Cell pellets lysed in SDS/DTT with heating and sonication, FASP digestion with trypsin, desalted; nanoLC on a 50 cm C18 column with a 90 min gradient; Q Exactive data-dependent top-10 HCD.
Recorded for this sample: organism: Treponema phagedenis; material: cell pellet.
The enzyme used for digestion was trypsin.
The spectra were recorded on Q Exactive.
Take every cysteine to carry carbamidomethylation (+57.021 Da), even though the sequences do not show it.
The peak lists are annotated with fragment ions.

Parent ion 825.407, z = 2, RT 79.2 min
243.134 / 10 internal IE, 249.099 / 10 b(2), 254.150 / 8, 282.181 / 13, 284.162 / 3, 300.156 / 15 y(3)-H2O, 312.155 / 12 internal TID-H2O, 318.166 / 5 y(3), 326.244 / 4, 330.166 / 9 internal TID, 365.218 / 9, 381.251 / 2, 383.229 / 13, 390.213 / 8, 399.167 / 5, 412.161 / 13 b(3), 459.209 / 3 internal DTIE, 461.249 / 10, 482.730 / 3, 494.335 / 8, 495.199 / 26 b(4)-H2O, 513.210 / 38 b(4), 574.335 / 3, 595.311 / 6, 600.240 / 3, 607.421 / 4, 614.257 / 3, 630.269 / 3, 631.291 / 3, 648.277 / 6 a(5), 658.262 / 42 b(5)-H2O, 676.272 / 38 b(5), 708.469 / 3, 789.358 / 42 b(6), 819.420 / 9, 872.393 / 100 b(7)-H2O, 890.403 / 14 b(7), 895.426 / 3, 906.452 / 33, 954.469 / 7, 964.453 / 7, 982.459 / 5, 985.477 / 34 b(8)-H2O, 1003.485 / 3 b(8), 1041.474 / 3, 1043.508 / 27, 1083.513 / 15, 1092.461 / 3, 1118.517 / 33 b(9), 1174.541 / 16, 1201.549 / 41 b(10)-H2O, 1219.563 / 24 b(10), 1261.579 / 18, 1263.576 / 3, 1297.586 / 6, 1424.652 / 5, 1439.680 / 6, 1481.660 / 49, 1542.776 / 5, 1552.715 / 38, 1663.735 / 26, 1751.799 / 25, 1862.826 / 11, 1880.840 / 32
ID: (-17.03)-QHYTYLTIDTIEGI
How sure: firm, 99%
Formula: C76H112N16O25 | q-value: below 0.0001 | Protein: Large ribosomal subunit protein bL21 (rplU, A0A0B7GVC2) | Measured neutral mass: 1648.799 Da | Stretches of unproven order: Q1-H2, E12-I14
Probable second peptide in the scan: VLIPAITPDWNSLEAQAGYSMHSGGMLAGWK [z=4] - b(3) = 326.244 | y(3) = 390.213 | y(4) = 461.249 | b(5) = 494.335 | y(5) = 574.335 | b(6) = 607.421 | b(7) = 708.469 | y(8) = 819.420 | y(9) = 906.452 | y(10) = 1043.508 | y(12) = 1261.579 | y(13) = 1424.652 | y(14) = 1481.660 | y(17) = 1751.799 | y(18) = 1880.840